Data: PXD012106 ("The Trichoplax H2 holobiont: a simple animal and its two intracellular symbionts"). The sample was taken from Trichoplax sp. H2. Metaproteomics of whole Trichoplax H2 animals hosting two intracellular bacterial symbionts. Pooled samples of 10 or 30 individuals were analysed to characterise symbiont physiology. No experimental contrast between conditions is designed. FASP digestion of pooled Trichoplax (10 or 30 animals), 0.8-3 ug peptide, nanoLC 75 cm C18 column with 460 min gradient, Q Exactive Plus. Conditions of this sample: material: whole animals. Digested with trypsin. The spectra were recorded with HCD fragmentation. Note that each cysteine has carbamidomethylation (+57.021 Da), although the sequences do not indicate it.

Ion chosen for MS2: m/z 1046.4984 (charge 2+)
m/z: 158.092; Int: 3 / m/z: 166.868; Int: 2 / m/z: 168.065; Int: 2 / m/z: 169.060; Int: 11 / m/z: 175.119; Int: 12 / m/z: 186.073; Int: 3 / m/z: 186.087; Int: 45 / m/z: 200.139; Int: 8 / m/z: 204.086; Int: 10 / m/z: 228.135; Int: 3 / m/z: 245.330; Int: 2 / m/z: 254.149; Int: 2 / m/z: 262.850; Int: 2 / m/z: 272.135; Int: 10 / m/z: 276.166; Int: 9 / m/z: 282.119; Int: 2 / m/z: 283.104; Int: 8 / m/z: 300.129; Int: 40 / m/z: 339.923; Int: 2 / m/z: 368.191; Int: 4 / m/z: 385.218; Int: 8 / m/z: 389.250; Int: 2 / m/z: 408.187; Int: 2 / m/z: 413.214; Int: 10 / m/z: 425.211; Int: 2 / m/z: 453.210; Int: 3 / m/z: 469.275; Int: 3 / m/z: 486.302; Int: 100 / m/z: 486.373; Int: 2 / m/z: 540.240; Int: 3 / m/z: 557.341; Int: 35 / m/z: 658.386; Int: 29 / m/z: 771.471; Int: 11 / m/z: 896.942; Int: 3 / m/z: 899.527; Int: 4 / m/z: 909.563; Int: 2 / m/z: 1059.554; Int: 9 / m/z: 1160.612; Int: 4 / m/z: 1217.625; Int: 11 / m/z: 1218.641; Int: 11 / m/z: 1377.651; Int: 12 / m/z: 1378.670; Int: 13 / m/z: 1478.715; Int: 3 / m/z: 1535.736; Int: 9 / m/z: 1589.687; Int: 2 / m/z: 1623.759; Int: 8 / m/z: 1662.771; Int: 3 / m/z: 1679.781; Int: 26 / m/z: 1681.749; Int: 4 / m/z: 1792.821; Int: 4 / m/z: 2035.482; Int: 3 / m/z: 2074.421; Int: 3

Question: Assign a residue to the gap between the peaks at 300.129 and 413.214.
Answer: That is a gap of 113.085, so it matches leucine or isoleucine (L/I) (residue mass 113.084).

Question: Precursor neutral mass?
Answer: The expression (m/z − 1.00728) × 2 evaluates to 2090.982 Da.

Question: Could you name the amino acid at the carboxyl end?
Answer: Arginine, R.

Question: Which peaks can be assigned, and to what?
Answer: y1 at 175.119, y2 at 276.166, y3 at 389.250, y4 at 486.302, y5 at 557.341, y6 at 658.386, y7 at 771.471, y8 at 899.527, y9 at 1059.554, y10 at 1160.612, y11 at 1217.625, y12 at 1377.651, y13 at 1478.715, y14 at 1535.736, y16 at 1679.781, y17^2+ at 896.942, b2 at 186.087, b3 at 300.129, b4 at 413.214, y4-NH3 at 469.275, y16-NH3 at 1662.771, b2-NH3 at 169.060, b3-H2O at 282.119, b3-NH3 at 283.104, b5-NH3 at 453.210, b6-NH3 at 540.240, a2 at 158.092, a3 at 272.135, a4 at 385.218, internal NI-CO at 200.139, internal NI at 228.135

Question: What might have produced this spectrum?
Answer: NANIGSGTCGTCQLTAPLTR (99%)